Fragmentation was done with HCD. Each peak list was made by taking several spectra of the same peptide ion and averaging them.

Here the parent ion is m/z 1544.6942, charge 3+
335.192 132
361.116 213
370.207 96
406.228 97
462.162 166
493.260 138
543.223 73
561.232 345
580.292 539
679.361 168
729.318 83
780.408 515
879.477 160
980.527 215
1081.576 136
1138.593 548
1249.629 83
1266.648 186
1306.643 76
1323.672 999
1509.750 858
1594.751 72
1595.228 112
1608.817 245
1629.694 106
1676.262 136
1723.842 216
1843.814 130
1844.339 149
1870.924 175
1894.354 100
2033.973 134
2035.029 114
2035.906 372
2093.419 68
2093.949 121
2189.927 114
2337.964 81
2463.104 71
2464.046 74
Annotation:
mz,ion
335.192,y3
361.116,NMD internal
406.228,y4
462.162,TNMD internal
493.260,y5
543.223,b5-H2O
561.232,b5
580.292,y6
679.361,y7
729.318,b7
780.408,y8
879.477,y9
980.527,y10
1081.576,y11
1138.593,y12
1249.629,y13-NH3
1266.648,y13
1306.643,y14-NH3
1323.672,y14
1509.750,y15
1595.228,y28 2+
1608.817,y16
1723.842,y17
1844.339,y32 2+
1870.924,y18
2033.973,y19
2093.949,y37 2+
2337.964,b20
Candidate: VTNMDPADTATYYC[Carbamidomethyl]AR[Deamidated]DMIFNFYFDVWGQGTTVTVSSASTK (0.90) / VTNMDPADTATYYC[Carbamidomethyl]ARDMIFN[Deamidated]FYFDVWGQGTTVTVSSASTK (0.05)
Localization is not certain.
Modifications: carbamidomethylation on C14 and citrullination on R16; Formula: C205H299N49O68S3; Explained intensity: 83%; Cleavages seen: 23 of 40; Stretches of unproven order: V1-M4, P6-A7, D8-T9, A10-Y13, C14-F20, N21-F22, S39-K41